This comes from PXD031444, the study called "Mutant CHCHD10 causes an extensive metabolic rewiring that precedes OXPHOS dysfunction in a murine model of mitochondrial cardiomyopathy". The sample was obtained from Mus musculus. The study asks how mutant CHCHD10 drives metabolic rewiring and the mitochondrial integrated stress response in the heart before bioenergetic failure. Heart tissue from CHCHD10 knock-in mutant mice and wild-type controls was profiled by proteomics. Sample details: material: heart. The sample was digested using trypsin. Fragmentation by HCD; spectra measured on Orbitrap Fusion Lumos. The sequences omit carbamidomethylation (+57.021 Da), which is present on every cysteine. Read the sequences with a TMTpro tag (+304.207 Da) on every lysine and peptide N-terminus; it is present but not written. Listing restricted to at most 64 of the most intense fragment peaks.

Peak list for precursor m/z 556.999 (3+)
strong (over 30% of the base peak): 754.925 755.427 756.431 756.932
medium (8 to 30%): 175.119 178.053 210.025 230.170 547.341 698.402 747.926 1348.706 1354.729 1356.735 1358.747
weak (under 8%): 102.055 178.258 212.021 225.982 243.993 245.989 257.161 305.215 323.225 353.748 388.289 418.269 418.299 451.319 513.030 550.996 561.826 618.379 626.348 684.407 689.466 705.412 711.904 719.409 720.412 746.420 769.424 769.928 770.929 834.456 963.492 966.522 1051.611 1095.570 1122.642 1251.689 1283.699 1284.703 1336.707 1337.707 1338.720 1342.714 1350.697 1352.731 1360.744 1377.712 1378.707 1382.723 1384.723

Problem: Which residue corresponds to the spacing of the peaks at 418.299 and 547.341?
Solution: A gap of 129.042 fits glutamate (E), residue mass 129.043.

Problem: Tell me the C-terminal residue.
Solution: Arginine, i.e. R.

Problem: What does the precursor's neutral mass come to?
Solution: Take the m/z, subtract 1.00728, multiply what remains by 3, and you get 1667.975 Da.

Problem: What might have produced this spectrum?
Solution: LEASEEKVR
P(correct): 99%
Runners-up: none

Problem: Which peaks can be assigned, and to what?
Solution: 102.055 = E immonium; 175.119 = y(1); 257.161 = y(2)-NH3; 305.215 = cleaved tag; 353.748 = y(3)++; 418.269 = y(4)++; 418.299 = b(1); 547.341 = b(2); 550.996 = precursor-H2O+++; 561.826 = y(7)++; 618.379 = b(3); 626.348 = y(8)++; 689.466 = y(3)-NH3; 698.402 = b(7)++; 705.412 = b(4); 834.456 = b(5); 963.492 = b(6); 1051.611 = y(6); 1122.642 = y(7); 1251.689 = y(8)

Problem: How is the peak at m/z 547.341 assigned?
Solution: The peak at m/z 547.341 is b(2): the first 2 residues (LE), charge 1+.

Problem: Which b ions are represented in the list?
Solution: b1, b2, b3, b4, b5, b6 and b7.